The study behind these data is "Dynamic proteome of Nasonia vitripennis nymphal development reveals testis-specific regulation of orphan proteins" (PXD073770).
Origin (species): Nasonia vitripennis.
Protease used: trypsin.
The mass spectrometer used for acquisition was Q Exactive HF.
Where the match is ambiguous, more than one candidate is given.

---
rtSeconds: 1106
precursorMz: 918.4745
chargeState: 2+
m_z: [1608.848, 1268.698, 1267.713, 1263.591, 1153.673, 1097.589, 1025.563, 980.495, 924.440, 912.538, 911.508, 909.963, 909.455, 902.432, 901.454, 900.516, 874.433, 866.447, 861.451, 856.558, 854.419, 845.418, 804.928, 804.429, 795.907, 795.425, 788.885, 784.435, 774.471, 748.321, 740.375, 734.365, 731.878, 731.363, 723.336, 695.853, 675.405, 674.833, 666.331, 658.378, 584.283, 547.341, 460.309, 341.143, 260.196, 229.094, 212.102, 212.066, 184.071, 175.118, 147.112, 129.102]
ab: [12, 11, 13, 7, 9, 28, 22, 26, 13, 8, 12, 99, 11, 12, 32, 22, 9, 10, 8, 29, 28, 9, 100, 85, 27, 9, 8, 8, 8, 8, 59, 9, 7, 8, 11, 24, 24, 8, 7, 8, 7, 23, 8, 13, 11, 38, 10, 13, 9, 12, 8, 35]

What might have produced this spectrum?
NNPNENKNHVQSSLLK, probability 99%

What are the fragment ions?
129.102 = y1-H2O, 147.112 = y1, 212.066 = b2-NH3, 212.102 = internal NP, 229.094 = b2, 260.196 = y2, 341.143 = internal PNE, 460.309 = y4, 547.341 = y5, 658.378 = y6-NH3, 675.405 = y6, 723.336 = b13-H2O++, 774.471 = y7, 788.885 = b14++, 795.425 = y14-H2O++, 795.907 = y14-NH3++, 804.429 = y14++, 804.928 = y14++ isotope, 845.418 = b15++, 861.451 = y15++, 909.455 = precursor-H2O++, 909.963 = precursor-NH3++, 1025.563 = y9, 1153.673 = y10, 1267.713 = y11

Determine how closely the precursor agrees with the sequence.
m/z (calc) = 918.4716; error = +3.2 ppm.

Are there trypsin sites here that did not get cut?
Yes, 1: after K7.